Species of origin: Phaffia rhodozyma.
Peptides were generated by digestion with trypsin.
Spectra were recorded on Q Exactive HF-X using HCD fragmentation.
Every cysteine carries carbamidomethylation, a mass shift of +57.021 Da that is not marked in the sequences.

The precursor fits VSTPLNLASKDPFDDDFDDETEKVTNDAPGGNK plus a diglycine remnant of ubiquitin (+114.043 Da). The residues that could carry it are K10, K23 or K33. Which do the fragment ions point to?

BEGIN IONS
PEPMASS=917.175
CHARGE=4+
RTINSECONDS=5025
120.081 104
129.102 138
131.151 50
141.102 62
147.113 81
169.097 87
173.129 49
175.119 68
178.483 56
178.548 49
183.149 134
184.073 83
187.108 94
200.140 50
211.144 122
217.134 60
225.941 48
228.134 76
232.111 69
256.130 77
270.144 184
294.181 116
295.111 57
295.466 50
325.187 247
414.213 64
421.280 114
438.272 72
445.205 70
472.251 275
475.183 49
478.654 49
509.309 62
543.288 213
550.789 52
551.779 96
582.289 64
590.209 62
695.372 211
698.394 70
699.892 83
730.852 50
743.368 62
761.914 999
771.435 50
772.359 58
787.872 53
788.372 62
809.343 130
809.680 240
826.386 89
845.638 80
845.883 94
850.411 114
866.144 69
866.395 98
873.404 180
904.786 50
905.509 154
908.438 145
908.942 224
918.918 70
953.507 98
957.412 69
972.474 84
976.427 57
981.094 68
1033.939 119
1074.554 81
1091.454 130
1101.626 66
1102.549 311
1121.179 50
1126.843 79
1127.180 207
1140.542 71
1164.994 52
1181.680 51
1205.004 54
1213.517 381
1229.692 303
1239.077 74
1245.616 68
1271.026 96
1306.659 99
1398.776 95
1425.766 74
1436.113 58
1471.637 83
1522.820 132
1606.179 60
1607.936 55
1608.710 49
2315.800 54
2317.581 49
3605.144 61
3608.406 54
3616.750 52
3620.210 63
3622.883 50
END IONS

A fit to y22^3+ at 809.343, y19^2+ at 1033.939 and y20^2+ at 1091.454 is obtained with K10 and not with K23. Agreement with y5 at 472.251, y6 at 543.288 and y9 at 873.404 is found for K10 but not for K33. site: K10 | peptide: VSTPLNLASK(gg)DPFDDDFDDETEKVTNDAPGGNK.

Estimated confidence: very high, 99%
Interpreted peaks: 1213.517 = y22^2+ | 472.251 = y5 | 325.187 = internal PLN | 809.680 = y22^3+ M+1 | 543.288 = y6 | 1127.180 = y30^3+ M+1 | 270.144 = b3-H2O | 873.404 = y9 | 129.102 = y1-H2O | 809.343 = y22^3+ | 1091.454 = y20^2+ | 1033.939 = y19^2+ | 120.081 = F immonium | 1271.026 = y23^2+ | 187.108 = b2 | 169.097 = b2-H2O | 972.474 = y10 | 147.113 = y1 | 1126.843 = y30^3+ | 438.272 = internal PLNL | 445.205 = internal SK(gg)D | 918.918 = y17^2+ | 957.412 = y25^3+ | 981.094 = y26^3+ | 590.209 = internal PFDDD | 509.309 = internal PLNLA | 788.372 = y15^2+ M+1 | 772.359 = y8 | 976.427 = y18^2+ | 1205.004 = y22-NH3^2+ | 787.872 = y15^2+ | 1164.994 = y21^2+ | 550.789 = y11^2+ | 475.183 = internal DPFD